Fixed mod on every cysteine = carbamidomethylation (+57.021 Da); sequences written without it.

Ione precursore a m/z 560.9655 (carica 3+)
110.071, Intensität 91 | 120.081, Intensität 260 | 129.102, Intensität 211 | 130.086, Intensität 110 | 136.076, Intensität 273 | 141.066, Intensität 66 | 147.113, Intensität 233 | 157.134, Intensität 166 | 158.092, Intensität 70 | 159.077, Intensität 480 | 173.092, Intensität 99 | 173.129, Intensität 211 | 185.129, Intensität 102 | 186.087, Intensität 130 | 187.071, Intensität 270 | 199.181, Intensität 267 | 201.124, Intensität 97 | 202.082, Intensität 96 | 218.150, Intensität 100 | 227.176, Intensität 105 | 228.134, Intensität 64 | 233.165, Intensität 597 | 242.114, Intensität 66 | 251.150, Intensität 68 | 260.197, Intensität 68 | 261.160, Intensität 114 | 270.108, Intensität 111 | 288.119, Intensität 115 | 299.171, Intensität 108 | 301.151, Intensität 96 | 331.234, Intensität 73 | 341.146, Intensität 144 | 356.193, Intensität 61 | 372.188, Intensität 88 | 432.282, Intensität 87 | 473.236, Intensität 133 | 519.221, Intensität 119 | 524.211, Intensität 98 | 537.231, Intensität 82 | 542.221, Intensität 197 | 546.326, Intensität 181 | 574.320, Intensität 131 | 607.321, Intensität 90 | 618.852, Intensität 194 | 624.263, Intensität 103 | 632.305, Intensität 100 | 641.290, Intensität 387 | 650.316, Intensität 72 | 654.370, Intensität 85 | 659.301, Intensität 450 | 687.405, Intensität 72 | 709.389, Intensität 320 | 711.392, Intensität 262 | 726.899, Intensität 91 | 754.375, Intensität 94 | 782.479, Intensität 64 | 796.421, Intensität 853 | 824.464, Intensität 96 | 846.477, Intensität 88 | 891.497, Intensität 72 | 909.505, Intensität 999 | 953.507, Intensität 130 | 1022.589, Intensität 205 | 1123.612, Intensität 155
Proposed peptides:
- DATASNVILSYNTAIK (confidence 0.99)
Mods: none
Chemical formula: C73H121N19O26
Calculated monoisotopic mass: 1679.8730 Da
Precursor mass error: +1.0 ppm
Intensity explained: 65%
Cleavages seen: 11 of 15
Species: Sulfurospirillum multivorans
Marked peaks: 147.113 is y1 | 260.197 is y2 | 331.234 is y3 | 432.282 is y4 | 546.326 is y5 | 709.389 is y6 | 796.421 is y7 | 909.505 is y8 | 1022.589 is y9 | 187.071 is b2 | 288.119 is b3 | 659.301 is b7 | 129.102 is y1-18 | 130.086 is y1-17 | 891.497 is y8-18 | 270.108 is b3-18 | 341.146 is b4-18 | 542.221 is b6-18 | 641.290 is b7-18 | 754.375 is b8-18 | 159.077 is a2 | 157.134 is internal AI-28 | 173.092 is internal AT | 173.129 is internal LS-28 | 185.129 is internal AI | 199.181 is internal IL-28 | 201.124 is internal LS | 202.082 is internal SN | 227.176 is internal IL | 301.151 is internal SNV | 372.188 is internal ASNV | 136.076 is Imm-Y

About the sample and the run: Organisms in this study: Sulfurospirillum multivorans and Sulfurospirillum cavolei NBRC 109482. Sample details: material: cells; extract: crude extract, short SDS gel cleanup. Proteolytic enzyme: trypsin. Mass spectrometer: Orbitrap Fusion. Fragmentation method: HCD.